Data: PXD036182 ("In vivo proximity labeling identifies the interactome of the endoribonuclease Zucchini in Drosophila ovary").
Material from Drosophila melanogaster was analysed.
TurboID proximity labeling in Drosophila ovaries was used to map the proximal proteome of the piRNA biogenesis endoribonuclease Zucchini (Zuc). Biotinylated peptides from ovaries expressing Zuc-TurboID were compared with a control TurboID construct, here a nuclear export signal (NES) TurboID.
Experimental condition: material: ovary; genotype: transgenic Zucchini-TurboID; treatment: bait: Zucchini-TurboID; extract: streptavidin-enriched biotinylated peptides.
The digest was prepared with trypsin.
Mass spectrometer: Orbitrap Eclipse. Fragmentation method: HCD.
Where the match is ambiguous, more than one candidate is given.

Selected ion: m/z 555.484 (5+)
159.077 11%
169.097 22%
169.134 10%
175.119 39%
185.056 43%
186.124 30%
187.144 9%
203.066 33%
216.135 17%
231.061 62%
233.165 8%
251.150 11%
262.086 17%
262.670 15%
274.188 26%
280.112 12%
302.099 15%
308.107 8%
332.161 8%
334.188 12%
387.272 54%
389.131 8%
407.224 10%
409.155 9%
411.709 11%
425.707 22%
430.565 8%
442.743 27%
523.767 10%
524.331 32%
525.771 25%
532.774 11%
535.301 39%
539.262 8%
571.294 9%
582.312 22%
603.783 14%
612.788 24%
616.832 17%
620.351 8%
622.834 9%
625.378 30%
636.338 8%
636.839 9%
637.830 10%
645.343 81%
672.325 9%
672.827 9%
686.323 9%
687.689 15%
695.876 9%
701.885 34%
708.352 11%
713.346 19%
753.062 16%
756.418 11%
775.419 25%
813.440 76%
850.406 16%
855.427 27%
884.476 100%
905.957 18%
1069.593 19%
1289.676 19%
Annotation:
y1 +R: 175.119
y2 +V: 274.188
y3 +I: 387.272
y4 +H: 524.331
y4²⁺: 262.670
y5 +T: 625.378
y6 +M: 756.418
y7 +G: 813.440
y7²⁺: 407.224
y8 +A: 884.476
y8²⁺: 442.743
y9 +K[Carbamidomethyl]: 1069.593
y9²⁺: 535.301
y10²⁺ +Y: 616.832
y11 +G: 1289.676
y11²⁺: 645.343
y11³⁺: 430.565
y12²⁺ +I: 701.885
y13²⁺ +F: 775.419
y14²⁺ +C[Carbamidomethyl]: 855.427
y15²⁺ +T: 905.957
y17³⁺ +HL: 687.689
y19³⁺ +PV: 753.062
b2 +DD: 231.061
b3 +A: 302.099
b4 +S: 389.131
b7 +KPV: 713.346
b8 +H: 850.406
b8²⁺: 425.707
b10²⁺ +LT: 532.774
b11²⁺ +C[Carbamidomethyl]: 612.788
b12²⁺ +F: 686.323
y11-H2O²⁺: 636.338
b10-H2O²⁺: 523.767
b11-H2O²⁺: 603.783
a2: 203.066
internal AS: 159.077
internal SK: 216.135
internal HL: 251.150
internal TC[Carbamidomethyl]: 262.086
internal C[Carbamidomethyl]F-CO: 280.112
internal C[Carbamidomethyl]F: 308.107
internal PVH: 334.188
internal TC[Carbamidomethyl]F: 409.155
internal PVHLTC[Carbamidomethyl]: 708.352
y11-H2O²⁺ 13C: 636.839
Assignment: DDASKPVHLTC[Carbamidomethyl]FIGYK[Carbamidomethyl]AGMTHIVR
Probability correct: 0.90
Alternatives: none close
Mods: carbamidomethylation on C11 and carbamidomethylation on K16
Matched intensity: 81%
Neutral mass: 2772.384 Da